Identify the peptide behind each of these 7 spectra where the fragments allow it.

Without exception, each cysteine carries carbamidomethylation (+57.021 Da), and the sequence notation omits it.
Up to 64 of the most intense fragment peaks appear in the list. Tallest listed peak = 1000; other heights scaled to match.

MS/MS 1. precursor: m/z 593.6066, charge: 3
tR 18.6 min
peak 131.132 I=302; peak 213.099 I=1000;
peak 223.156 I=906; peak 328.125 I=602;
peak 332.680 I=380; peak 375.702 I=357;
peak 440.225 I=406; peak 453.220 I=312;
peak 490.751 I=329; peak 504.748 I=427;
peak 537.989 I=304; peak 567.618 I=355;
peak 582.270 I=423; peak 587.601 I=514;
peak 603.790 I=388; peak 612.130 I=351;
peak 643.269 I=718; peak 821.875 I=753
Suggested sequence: HIRQESQEQSEVDHG - 90%
What each peak is:
- y2, 213.099
- a2, 223.156
- y6, 643.269
- y3, 328.125
- precursor-H2O+++, 587.601
- b8++, 504.748
- b7++, 440.225
- b5++, 332.680

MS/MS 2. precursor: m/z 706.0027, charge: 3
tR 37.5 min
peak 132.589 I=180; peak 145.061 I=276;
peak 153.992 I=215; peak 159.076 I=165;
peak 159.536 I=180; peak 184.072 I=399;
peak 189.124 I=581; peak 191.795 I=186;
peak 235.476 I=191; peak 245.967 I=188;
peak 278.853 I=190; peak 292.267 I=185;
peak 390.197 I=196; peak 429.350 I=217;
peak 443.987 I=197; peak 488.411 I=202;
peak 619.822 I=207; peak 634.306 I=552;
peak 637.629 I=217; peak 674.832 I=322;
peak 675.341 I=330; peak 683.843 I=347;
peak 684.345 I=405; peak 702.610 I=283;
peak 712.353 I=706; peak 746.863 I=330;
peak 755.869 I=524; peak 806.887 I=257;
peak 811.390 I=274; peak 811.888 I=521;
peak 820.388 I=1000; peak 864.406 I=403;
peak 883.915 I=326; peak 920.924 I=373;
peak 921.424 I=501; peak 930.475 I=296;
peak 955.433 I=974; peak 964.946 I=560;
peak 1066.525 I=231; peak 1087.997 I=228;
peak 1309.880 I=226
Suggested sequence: STLRTSPADHGGSVGSESGGSAV - 90%
What each peak is:
- b17++, 820.388
- b21-H2O++, 955.433
- b15++, 712.353
- y2, 189.124
- b13++, 634.306
- b16++, 755.869
- b17-H2O++ iso1, 811.888
- b20++ iso1, 921.424
- b14++ iso1, 684.345
- b20++, 920.924
- b14++, 683.843
- b16-H2O++, 746.863
- b19-NH3++, 883.915
- b14-H2O++, 674.832
- internal GS, 145.061
- b17-H2O++, 811.390
- b10, 1066.525
- y5, 390.197
- internal SA, 159.076

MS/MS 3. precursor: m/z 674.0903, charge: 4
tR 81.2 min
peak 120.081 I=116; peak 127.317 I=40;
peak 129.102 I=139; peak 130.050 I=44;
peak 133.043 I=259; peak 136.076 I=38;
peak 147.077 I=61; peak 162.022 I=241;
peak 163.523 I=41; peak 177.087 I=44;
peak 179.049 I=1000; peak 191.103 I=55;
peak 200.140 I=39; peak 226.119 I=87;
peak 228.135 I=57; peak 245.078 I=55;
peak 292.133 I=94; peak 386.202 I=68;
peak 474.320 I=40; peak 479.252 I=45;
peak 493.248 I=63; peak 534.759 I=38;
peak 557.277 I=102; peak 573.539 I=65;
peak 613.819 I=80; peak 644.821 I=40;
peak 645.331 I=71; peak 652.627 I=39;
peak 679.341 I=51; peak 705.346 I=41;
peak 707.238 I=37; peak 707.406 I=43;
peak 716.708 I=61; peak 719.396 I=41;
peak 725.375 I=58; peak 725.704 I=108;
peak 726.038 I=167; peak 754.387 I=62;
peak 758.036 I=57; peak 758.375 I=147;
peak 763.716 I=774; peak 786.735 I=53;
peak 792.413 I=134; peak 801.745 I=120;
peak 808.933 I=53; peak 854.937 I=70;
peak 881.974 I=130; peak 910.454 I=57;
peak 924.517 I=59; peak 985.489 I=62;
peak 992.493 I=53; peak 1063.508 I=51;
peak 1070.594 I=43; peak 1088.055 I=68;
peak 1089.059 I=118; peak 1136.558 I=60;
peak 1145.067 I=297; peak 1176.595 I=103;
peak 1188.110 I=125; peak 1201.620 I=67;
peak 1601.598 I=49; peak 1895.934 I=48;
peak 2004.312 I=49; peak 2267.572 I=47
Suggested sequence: DKADRVYHQLMGHRPQLENLLC - 90%
What each peak is:
- y1, 179.049
- b19+++, 763.716
- b19++, 1145.067
- C(cam) immonium, 133.043
- b18+++ iso1, 726.038
- b18+++, 725.704
- b9++, 557.277
- y2, 292.133
- b2-H2O, 226.119
- b10++, 613.819
- y21++++, 645.331
- y14++, 854.937
- b18++, 1088.055
- b20++, 1201.620
- b8++, 493.248
- b8, 985.489
- b19-NH3++, 1136.558
- internal NL, 228.135
- b11++, 679.341
- internal KA, 200.140
- Y immonium, 136.076

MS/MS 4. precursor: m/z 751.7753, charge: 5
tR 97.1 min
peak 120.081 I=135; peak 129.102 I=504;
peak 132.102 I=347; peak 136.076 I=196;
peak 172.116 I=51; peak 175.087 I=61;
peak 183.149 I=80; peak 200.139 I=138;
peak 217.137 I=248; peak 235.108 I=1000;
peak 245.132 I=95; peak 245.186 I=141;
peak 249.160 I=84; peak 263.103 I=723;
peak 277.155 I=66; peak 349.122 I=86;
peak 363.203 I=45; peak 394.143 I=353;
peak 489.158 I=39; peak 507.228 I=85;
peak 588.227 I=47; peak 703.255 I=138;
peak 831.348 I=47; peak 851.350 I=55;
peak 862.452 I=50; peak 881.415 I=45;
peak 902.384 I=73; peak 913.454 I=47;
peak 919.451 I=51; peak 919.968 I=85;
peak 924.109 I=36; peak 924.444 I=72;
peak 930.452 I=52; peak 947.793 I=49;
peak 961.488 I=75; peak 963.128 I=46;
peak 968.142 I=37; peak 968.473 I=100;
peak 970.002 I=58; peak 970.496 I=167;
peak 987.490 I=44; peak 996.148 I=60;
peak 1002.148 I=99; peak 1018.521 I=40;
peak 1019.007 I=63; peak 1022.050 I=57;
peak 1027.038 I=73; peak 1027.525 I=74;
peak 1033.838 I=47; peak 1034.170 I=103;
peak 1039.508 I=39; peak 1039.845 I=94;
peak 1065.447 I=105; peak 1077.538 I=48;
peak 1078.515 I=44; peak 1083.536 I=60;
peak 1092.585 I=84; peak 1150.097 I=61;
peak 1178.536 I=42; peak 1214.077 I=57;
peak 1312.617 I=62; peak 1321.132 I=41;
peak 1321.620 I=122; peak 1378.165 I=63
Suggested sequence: DFMLYAKPCCAVDPIENEEDRKKAVSN(+0.98)INTLL - 25%; DFMLYAKPCCAVDPIENEEDRKKAVSNIN(+0.98)TLL - 25%; DFMLYAKPCCAVDPIEN(+0.98)EEDRKKAVSNINTLL - 20%; DFMLYAKPCCAVDPIENEEDRKKAVSNINTLL isolated at M+1 - 10%
What each peak is under the best match:
- a2, 235.108
- b2, 263.103
- b3, 394.143
- y1, 132.102
- internal ML-CO, 217.137
- Y immonium, 136.076
- y2, 245.186
- internal AK, 200.139
- internal PCCAVD, 703.255
- F immonium, 120.081
- internal ML, 245.132
- b4, 507.228
- y19++, 1092.585
- internal LY-CO, 249.160
- internal LY, 277.155
- y20++, 1150.097
- y28+++, 1083.536
- y24+++, 930.452
- internal PCCAV, 588.227
- internal YAK, 363.203
- internal PCCA, 489.158

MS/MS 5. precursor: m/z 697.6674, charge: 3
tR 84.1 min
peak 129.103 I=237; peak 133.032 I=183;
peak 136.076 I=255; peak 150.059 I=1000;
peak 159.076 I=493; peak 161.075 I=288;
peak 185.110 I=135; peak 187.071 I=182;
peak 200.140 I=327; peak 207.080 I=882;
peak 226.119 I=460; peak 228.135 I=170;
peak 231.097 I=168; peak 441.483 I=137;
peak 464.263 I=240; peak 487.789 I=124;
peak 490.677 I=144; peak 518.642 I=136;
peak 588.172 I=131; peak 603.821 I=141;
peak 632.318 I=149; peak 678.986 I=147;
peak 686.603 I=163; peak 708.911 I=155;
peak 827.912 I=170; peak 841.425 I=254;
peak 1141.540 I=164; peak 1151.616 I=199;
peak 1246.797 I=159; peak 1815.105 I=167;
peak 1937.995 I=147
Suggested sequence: NLVHFTESKLPQMETEGM - 90%
What each peak is:
- y1, 150.059
- y2, 207.080
- internal EG-CO, 159.076
- internal PQ, 226.119
- a2, 200.140
- b7, 841.425
- b4, 464.263
- b10-H2O, 1151.616
- internal EG, 187.071
- b2, 228.135
- b14++, 827.912
- internal TE, 231.097

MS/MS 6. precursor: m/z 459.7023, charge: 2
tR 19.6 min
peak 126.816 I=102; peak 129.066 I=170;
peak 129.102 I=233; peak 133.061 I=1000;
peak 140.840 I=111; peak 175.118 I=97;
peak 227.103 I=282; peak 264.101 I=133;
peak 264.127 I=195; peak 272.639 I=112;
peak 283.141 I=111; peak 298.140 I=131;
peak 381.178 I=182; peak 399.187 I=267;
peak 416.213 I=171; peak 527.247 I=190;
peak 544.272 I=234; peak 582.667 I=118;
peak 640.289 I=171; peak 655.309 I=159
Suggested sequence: PEATQQMN - 99%
What each peak is:
- y1, 133.061
- b2, 227.103
- b4, 399.187
- b5, 527.247
- b4-H2O, 381.178
- b6, 655.309
- y2, 264.101
- b3, 298.140

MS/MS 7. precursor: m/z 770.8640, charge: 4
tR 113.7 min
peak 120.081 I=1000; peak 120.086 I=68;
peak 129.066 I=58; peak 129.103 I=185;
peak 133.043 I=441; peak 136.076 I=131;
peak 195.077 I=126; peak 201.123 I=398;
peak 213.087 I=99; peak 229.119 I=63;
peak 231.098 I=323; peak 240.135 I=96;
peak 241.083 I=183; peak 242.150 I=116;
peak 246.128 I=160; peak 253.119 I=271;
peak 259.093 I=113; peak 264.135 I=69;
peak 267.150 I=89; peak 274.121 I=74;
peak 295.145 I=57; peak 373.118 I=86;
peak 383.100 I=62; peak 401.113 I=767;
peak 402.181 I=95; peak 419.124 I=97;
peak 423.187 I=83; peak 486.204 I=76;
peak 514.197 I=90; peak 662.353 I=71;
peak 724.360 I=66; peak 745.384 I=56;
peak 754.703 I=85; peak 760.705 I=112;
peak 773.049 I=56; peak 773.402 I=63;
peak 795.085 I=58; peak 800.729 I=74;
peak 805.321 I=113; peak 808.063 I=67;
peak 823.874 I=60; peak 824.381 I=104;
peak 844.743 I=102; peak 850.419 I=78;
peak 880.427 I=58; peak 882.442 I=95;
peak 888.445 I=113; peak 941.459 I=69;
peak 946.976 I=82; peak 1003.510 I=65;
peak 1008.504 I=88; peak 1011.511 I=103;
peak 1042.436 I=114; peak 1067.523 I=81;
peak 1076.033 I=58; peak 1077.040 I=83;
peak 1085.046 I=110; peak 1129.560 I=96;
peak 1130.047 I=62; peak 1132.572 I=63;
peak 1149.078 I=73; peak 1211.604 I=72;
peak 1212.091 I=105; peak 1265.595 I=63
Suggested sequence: EECLQYLEKQLESSQARKAMEEFFS - 90%
What each peak is:
- F immonium, 120.081
- b3-H2O, 401.113
- C(cam) immonium, 133.043
- a2, 231.098
- y2, 253.119
- b2-H2O, 241.083
- internal CL-CO, 246.128
- Y immonium, 136.076
- internal LQ, 242.150
- b6-H2O, 805.321
- b2, 259.093
- b20++, 1212.091
- y14++ iso1, 824.381
- b3, 419.124
- y19++, 1129.560
- internal CLQ, 402.181
- b4-H2O, 514.197
- internal FF-CO, 267.150
- y17++, 1008.504
- y21+++, 850.419
- internal CL, 274.121
- y23+++, 941.459
- y14++, 823.874
- y15++, 880.427
- internal FF, 295.145

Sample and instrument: Peptides were generated by digestion with Asp-N. Run on Orbitrap Exploris 480, fragmented with HCD.